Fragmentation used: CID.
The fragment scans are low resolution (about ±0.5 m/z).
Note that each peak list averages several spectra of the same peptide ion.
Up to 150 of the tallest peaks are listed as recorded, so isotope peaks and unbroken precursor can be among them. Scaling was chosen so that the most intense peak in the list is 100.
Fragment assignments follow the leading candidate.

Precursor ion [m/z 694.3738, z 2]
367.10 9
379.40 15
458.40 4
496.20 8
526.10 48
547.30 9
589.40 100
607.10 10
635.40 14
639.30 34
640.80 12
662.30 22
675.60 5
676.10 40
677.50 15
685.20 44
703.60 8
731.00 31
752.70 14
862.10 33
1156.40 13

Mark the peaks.
y3 (379.40), y4 (526.10), y5 (639.30), y10 2+ (589.40), b10 (1156.40), prec-H2O 2+ (685.20)

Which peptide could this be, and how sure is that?
E[Glu->pyro-Glu]VPLNTIIFM[Oxidation]GR (firm)

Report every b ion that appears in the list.
b10.

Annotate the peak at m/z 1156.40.
The identity of the m/z 1156.40 peak is b10: the first 10 residues (EVPLNTIIFM), charge 1+.

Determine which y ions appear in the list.
y3, y4, y5 and y10.